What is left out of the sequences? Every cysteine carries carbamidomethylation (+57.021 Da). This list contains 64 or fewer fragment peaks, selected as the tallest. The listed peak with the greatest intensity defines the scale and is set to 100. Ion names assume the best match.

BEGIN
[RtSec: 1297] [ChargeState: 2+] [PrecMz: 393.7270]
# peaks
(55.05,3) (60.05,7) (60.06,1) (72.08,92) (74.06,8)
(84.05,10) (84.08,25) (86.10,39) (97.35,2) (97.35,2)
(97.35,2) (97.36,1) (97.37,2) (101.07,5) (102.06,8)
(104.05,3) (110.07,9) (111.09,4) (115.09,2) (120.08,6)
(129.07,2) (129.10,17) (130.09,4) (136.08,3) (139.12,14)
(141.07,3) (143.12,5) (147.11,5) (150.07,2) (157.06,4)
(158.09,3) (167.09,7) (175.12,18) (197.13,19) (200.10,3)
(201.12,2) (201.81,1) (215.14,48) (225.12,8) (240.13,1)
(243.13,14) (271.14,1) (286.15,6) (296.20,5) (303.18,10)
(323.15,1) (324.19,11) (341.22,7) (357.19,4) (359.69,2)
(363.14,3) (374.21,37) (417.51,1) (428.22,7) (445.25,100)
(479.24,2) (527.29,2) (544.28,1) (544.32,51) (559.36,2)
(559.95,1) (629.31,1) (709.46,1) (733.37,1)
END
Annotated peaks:
| m/z | ion |
|---|---|
| 175.12 | y1 +R |
| 303.18 | y2 +Q |
| 374.21 | y3 +A |
| 445.25 | y4 +A |
| 544.32 | y5 +V |
| 243.13 | b2 +EL |
| 158.09 | y1-NH3 |
| 286.15 | y2-NH3 |
| 357.19 | y3-NH3 |
| 428.22 | y4-NH3 |
| 527.29 | y5-NH3 |
| 225.12 | b2-H2O |
| 324.19 | b3-H2O |
| 102.06 | a1 |
| 215.14 | a2 |
| 200.10 | int AQ |
| 271.14 | int AAQ |
| 72.08 | immonium V |
| 84.05 | immonium E-H2O |
| 86.10 | immonium L/I |
| 101.07 | immonium Q |
Ranked matches:
#1 ELVAAQR (confident, 99%)
Theoretical neutral mass: 785.4396 Da | Error: -0.1 ppm | Intensity explained: 71% | Cleavages seen: 5 of 6 | Protein match: Putative endophilin B1 (A0A3Q0KS21) | Precursor neutral mass: 785.439 Da | Stretches of unproven order: E1-L2

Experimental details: The sample was prepared from Schistosoma mansoni. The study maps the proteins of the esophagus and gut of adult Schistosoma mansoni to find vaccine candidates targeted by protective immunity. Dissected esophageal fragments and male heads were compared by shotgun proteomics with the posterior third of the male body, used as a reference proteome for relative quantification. The sample: material: esophageal fragment; time: adult, 45 days after mouse infection. Digestion enzyme: trypsin.